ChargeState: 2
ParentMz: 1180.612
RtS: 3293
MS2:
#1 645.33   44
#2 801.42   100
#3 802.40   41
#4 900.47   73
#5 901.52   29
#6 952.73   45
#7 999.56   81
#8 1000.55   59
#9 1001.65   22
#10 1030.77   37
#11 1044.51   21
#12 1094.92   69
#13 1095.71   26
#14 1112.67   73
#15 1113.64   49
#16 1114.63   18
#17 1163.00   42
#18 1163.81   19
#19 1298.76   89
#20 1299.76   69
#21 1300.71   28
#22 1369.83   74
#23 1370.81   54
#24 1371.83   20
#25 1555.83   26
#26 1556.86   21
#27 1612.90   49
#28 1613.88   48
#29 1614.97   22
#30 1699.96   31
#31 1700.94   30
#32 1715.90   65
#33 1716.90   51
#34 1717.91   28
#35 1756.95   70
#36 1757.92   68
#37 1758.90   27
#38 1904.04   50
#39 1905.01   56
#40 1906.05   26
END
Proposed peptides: {"ATGAGVFGSGWAWLVVRPQESGK": 0.99}
Formula: C108H162N30O30 | Monoisotopic mass: 2359.2073 Da | Share of listed intensity explained: 85% | Bond coverage: 14 of 22 | From protein: superoxide dismutase (MSD3, A8J3M8) | Residues: 183-205 | Species: Chlamydomonas reinhardtii | Observed mass: 2359.209 Da | Order not shown by the fragments: A1-T2, G3-A4, G5-V6, P18-K23
Annotated peaks: 645.33 = y6, 801.42 = y7, 802.40 = y7 isotope, 900.47 = y8, 901.52 = y8 isotope, 952.73 = y17²⁺, 999.56 = y9, 1000.55 = y9 isotope, 1030.77 = y19²⁺, 1044.51 = b12-H2O, 1094.92 = y21²⁺, 1112.67 = y10, 1113.64 = y10 isotope, 1298.76 = y11, 1299.76 = y11 isotope, 1369.83 = y12, 1370.81 = y12 isotope, 1555.83 = y13, 1556.86 = y13 isotope, 1612.90 = y14, 1613.88 = y14 isotope, 1699.96 = y15, 1700.94 = y15 isotope, 1715.90 = b17, 1716.90 = b17 isotope, 1756.95 = y16, 1757.92 = y16 isotope, 1904.04 = y17, 1905.01 = y17 isotope

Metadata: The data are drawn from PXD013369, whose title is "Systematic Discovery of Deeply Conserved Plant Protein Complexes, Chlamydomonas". The sample under study is from Chlamydomonas reinhardtii. Recorded for this sample: run type: fraction series; material: whole cells; fraction: 50. Digest: trypsin. The peptide ions were fragmented by CID. Expect fragment mass errors of up to 0.5 m/z.